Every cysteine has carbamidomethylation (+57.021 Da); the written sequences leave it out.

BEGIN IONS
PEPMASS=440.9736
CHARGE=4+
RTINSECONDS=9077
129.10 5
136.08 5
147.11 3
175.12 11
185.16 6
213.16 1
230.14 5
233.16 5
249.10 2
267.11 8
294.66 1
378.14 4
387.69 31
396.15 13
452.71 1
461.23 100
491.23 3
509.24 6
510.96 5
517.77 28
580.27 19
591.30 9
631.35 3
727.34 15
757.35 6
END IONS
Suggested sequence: EHELAFLFGEEQRR
Chance of being right: 0.99
Modified residues: none
Formula: C78H117N23O24
Theoretical neutral mass: 1759.8642 Da
Precursor error: +0.6 ppm
Cleavages seen: 10 of 13
Protein: DUF484 family protein (PP_5229, Q88CF2)
Residues: 163-176
Taxon: Pseudomonas putida
What each peak is: 175.12 -> y1; 230.14 -> y3^2; 294.66 -> y4^2; 387.69 -> y6^2; 461.23 -> y7^2; 517.77 -> y8^2; 591.30 -> y9^2; 267.11 -> b2; 396.15 -> b3; 509.24 -> b4; 580.27 -> b5; 727.34 -> b6; 757.35 -> y6-17; 452.71 -> y7-17^2; 249.10 -> b2-18; 378.14 -> b3-18; 491.23 -> b4-18

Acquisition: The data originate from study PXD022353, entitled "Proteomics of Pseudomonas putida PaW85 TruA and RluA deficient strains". The sample was obtained from Pseudomonas putida KT2440. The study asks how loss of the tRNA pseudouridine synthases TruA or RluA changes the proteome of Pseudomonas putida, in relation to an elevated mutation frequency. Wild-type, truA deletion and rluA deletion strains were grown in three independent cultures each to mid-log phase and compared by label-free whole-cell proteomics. Conditions of this sample: strain: PaW85 (KT2440 isogenic); material: whole cells; genotype: wild type; medium: M9 glucose + casamino acids; time: mid-log phase. Protein digestion was performed with trypsin. Spectrometer: LTQ Orbitrap XL.